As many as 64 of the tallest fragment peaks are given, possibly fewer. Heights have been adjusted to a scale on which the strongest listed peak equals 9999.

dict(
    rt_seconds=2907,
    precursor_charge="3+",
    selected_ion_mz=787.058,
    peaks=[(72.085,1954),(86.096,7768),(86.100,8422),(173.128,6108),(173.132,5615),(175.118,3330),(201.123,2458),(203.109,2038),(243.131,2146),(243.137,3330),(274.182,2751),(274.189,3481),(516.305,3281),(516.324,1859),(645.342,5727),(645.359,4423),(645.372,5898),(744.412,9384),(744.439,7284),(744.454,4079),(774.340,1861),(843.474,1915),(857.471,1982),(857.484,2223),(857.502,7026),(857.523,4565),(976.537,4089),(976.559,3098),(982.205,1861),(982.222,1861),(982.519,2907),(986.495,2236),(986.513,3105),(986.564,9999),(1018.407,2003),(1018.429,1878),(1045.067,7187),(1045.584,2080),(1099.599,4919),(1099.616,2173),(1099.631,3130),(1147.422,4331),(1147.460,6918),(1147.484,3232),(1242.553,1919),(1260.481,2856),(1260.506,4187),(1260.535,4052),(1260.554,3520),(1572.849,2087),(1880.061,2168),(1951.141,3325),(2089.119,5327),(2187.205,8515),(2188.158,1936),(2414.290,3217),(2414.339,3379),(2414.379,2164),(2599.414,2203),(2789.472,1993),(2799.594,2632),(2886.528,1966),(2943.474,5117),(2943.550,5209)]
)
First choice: NKADMVDDEEILELVELEVR
Chance of being right: 99%
PTMs: none | Elemental formula: C100H167N25O38S | Monoisotopic mass: 2358.1625 Da | Cleavages seen: 11 of 19 | Source protein: Elongation factor Tu (tuf, A0ABN8UYK9) | Observed mass: 2358.152 Da | Peptide ends: one end was not made by the enzyme | Order taken from the database: N1-D7, D8-E9, L17-E18
Ion assignments: 86.096 L/I immonium, 175.118 y1+, 274.189 y2+, 516.305 y4+, 645.359 y5+, 744.412 y6+, 774.340 b7+, 857.502 y7+, 986.564 y8+, 1018.407 b9+, 1099.631 y9+, 1147.460 b10+, 1242.553 b11-H2O+, 1260.535 b11+

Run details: The biological material was derived from Streptomyces globisporus. Experimental condition: material: mycelium; setting: rhizosphere isolate of wild medicinal plants; medium: ISP-4 broth; time: 3 days growth; extract: intracellular proteins, tryptic digest. Digestion was done with trypsin. Note that the instrument was TripleTOF 5600.